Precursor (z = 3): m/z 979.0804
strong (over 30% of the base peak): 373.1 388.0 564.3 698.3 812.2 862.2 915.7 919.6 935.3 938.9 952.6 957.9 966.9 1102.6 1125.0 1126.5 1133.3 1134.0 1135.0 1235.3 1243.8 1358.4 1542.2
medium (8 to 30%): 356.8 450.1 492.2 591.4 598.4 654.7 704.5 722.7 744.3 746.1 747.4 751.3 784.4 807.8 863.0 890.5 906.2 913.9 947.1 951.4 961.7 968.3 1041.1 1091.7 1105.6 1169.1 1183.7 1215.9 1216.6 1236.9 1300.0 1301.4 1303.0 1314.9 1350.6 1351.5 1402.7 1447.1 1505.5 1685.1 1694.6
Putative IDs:
#1 YGNDGYGENQNTGGNWM[Oxidation]TSEPGSDRGR | 0.90
Precursor mass error: +11.4 ppm | Intensity explained: 25% | Bond coverage: 9 of 26 | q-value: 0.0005 | Observed mass: 2934.219 Da | Order not fixed by the main ion series: Y1-G2, G5-Y6, G7-Q10, G13-E20, P21-D24, R25-R27
Ions assigned: [(388.0, "y3"), (450.1, "b4"), (744.3, "y7"), (812.2, "y15(2+)"), (862.2, "y16(2+)"), (919.6, "y17(2+)"), (1133.3, "y21(2+)"), (1243.8, "y23(2+)"), (1301.4, "y24(2+)"), (1358.4, "y25(2+)")]

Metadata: Experimental condition: organism: Azotobacter chroococcum; strain: NCIMB 8003; material: cells. The digestion used trypsin. MS/MS on Orbitrap Fusion, fragmentation by CID. Fragment masses are of low resolution, good to about 0.5 m/z.